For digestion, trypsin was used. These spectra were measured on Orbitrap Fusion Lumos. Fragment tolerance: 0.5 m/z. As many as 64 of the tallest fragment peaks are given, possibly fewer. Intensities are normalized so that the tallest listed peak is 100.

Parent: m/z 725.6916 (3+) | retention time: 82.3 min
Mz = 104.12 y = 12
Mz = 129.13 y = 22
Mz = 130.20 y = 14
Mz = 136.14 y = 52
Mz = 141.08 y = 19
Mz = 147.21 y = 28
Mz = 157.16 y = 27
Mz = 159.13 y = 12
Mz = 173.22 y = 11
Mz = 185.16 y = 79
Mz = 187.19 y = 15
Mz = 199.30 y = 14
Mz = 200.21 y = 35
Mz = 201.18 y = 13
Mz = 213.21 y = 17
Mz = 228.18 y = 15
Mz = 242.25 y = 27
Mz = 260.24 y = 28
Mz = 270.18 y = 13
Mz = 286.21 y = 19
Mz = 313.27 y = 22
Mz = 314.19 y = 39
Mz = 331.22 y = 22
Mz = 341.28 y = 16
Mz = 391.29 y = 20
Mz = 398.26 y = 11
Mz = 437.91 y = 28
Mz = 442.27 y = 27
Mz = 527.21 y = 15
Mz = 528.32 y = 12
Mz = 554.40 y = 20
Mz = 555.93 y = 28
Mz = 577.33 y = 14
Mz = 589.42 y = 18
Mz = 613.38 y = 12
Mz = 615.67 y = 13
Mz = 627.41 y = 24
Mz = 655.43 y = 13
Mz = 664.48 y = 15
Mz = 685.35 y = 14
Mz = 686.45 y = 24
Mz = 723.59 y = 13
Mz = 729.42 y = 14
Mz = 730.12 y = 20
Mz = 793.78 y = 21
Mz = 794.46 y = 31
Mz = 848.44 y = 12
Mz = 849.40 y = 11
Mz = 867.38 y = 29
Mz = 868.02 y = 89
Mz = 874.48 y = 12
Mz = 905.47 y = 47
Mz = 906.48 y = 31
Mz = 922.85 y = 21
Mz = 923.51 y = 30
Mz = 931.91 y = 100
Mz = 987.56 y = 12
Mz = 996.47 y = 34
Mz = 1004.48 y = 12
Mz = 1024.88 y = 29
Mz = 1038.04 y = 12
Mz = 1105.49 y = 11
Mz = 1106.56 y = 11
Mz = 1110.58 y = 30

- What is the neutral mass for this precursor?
  Using (m/z − 1.00728) × 3, the mass is 2174.053 Da.

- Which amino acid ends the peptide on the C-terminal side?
  Lysine, i.e. K.

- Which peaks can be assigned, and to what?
  - Imm-M, 104.12
- y1-H2O, 129.13
- Imm-Y, 136.14
- y1, 147.21
- a2, 157.16
- b2, 185.16
- y2-H2O, 242.25
- y2, 260.24
- a3, 286.21
- b3, 314.19
- y3, 391.29
- b7(2+), 437.91
- b4, 442.27
- y4, 554.40
- b10-H2O(2+), 577.33
- b5, 589.42
- b12-H2O(2+), 655.43
- b12(2+) or y16(3+), 664.48
- y5, 685.35
- y12(2+), 729.42
- y6, 848.44
- y14(2+), 867.38
- b7, 874.48
- y7, 905.47
- y7 iso1, 906.48
- y15(2+), 931.91
- y16(2+), 996.47
- y8, 1004.48
- y17(2+), 1024.88
- y9, 1105.49

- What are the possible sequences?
  [Delta:H(2)C(2)]-TGEQFERPVTVGYMYMLK
Confidence: 0.90

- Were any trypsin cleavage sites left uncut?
  Missed cleavages: none.

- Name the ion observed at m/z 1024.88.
  The peak at m/z 1024.88 comes from y17(2+), that is, the last 17 residues (GEQFERPVTVGYMYMLK), charge 2+.

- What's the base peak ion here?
  m/z 931.91 is labelled y15(2+), which refers to the last 15 residues (QFERPVTVGYMYMLK), charge 2+.

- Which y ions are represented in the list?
  y1, y2, y3, y4, y5, y6, y7, y8, y9, y12, y14, y15, y16 and y17.